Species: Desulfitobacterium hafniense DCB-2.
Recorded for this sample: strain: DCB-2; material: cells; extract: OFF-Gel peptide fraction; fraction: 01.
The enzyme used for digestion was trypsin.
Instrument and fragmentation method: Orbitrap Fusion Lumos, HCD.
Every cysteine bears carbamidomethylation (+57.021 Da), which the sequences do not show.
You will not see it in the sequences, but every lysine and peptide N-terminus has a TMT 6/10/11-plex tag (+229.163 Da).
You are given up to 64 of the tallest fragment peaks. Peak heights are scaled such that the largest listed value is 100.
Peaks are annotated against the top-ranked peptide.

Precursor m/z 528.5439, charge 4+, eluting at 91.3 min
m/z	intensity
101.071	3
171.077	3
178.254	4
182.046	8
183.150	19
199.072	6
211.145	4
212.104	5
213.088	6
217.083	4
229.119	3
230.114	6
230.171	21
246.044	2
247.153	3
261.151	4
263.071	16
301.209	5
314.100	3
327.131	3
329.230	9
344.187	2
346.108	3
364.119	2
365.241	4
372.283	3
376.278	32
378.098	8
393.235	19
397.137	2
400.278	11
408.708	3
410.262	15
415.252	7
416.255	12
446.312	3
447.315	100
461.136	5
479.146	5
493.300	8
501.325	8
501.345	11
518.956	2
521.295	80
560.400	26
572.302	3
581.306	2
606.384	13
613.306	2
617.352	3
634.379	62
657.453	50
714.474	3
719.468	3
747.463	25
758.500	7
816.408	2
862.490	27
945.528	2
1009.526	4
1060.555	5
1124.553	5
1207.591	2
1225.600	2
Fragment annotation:
| m/z | ion |
|---|---|
| 376.278 | y1 |
| 447.315 | y2 |
| 560.400 | y3 |
| 657.453 | y4 |
| 329.230 | y4 2+ |
| 758.500 | y5 |
| 393.235 | b1 |
| 521.295 | b2 |
| 634.379 | b3 |
| 747.463 | b4 |
| 862.490 | b5 |
| 1009.526 | b6 |
| 1124.553 | b7 |
| 1225.600 | b8 |
| 617.352 | b3-NH3 |
| 945.528 | b6-CH4SO |
| 1060.555 | b7-CH4SO |
| 1207.591 | b8-H2O |
| 365.241 | a1 |
| 493.300 | a2 |
| 606.384 | a3 |
| 719.468 | a4 |
| 183.150 | int(PI-CO) |
| 199.072 | int(DT-H2O) |
| 211.145 | int(PI) |
| 212.104 | int(TQ-H2O) |
| 217.083 | int(DT) |
| 229.119 | int(LD) |
| 230.114 | int(TQ) |
| 263.071 | int(DM[+15.9949]) |
| 346.108 | int(M[+15.9949]DT-H2O) |
| 364.119 | int(M[+15.9949]DT) |
| 378.098 | int(DM[+15.9949]D) |
| 479.146 | int(DM[+15.9949]DT) |
| 101.071 | immonium Q |
| 230.171 | intact tag |
Candidate sequences:
1) YQLLDM[+15.9949]DTQTPIAK (prob. 99%)
Molecular formula: C88[13C]8H157N19[15N]2O29S | Calculated mass: 2110.1386 Da | Precursor mass error: +3.7 ppm | Share of listed intensity explained: 81% | Bonds covered: 13 of 13 | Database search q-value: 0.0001 | From protein: Acetate kinase (ackA, B8FRT2) | Species: Desulfitobacterium hafniense | Neutral mass: 2110.146 Da